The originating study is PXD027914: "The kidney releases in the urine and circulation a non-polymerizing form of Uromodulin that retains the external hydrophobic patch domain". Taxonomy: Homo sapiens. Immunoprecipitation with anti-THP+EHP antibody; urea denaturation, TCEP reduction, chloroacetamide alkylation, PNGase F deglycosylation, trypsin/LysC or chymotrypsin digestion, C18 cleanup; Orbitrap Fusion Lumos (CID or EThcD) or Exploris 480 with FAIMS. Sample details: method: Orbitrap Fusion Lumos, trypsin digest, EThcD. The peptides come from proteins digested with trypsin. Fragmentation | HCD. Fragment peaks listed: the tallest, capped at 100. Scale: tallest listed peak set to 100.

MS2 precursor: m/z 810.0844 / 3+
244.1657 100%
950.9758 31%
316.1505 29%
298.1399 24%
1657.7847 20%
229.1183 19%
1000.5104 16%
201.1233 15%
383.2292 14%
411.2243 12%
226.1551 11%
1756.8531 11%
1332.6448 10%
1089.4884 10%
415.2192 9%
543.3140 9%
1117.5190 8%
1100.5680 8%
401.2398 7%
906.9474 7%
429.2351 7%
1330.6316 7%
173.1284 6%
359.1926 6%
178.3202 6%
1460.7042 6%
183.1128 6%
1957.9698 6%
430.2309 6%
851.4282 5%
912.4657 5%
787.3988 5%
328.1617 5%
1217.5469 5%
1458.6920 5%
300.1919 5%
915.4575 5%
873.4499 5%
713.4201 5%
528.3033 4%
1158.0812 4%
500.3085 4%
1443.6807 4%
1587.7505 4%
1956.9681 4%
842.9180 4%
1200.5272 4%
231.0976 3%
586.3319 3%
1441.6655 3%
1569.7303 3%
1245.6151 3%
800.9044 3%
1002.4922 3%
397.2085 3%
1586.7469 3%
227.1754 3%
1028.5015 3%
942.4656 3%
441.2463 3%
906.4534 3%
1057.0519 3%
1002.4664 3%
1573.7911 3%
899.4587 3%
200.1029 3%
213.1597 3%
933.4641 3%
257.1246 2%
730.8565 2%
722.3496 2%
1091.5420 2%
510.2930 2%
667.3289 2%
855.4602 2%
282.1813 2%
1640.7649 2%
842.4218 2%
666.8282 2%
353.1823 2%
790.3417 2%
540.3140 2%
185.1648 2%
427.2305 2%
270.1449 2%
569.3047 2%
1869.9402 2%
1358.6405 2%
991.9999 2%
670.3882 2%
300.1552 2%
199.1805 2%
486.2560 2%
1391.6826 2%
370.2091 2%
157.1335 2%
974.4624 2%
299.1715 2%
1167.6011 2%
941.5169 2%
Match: LDSLVAQQLQSKN[Deamidated]EC[Carbamidomethyl]GILADPK - 0.99
Mods: deamidation on N13 and carbamidomethylation on C15 | Molecular formula: C103H174N28O37S | Calculated mass: 2427.2315 Da | Bonds covered: 19 of 21 | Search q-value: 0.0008 | Stretches of unproven order: G16-I17, P21-K22
Labelled peaks:
* 185.1648 = internal LV-CO
* 199.1805 = internal IL-CO
* 200.1029 = internal AQ
* 201.1233 = a2+
* 213.1597 = internal LV
* 226.1551 = y2-H2O+
* 227.1754 = internal IL
* 229.1183 = b2+
* 244.1657 = y2+
* 257.1246 = internal QQ
* 282.1813 = internal SLV-H2O
* 298.1399 = b3-H2O+
* 299.1715 = internal VAQ
* 300.1552 = internal LAD
* 300.1919 = internal SLV
* 316.1505 = b3+
* 328.1617 = internal AQQ
* 359.1926 = y3+
* 370.2091 = internal QQL
* 397.2085 = internal LADP
* 401.2398 = a4+
* 411.2243 = b4-H2O+
* 415.2192 = internal DSLV
* 427.2305 = internal VAQQ
* 429.2351 = b4+
* 430.2309 = y4+
* 441.2463 = internal AQQL
* 500.3085 = a5+
* 510.2930 = b5-H2O+
* 528.3033 = b5+
* 543.3140 = y5+
* 666.8282 = y12++
* 667.3289 = y12++ isotope
* 713.4201 = y7+
* 722.3496 = y13-NH3++
* 730.8565 = y13++
* 787.3988 = y14++
* 842.4218 = y15-H2O++
* 842.9180 = y15-NH3++
* 851.4282 = y15++
* 855.4602 = b8+
* 873.4499 = y8+
* 906.4534 = y16-H2O++
* 906.9474 = y16-NH3++
* 915.4575 = y16++
* 942.4656 = y17-NH3++
* 950.9758 = y17++
* 991.9999 = y18-NH3++
* 1000.5104 = y18++
* 1002.4922 = y9+
* 1057.0519 = y19++
* 1100.5680 = y20++
* 1117.5190 = y10+
* 1158.0812 = y21++
* 1245.6151 = y11+
* 1332.6448 = y12+
* 1443.6807 = y13-NH3+
* 1460.7042 = y13+
* 1573.7911 = y14+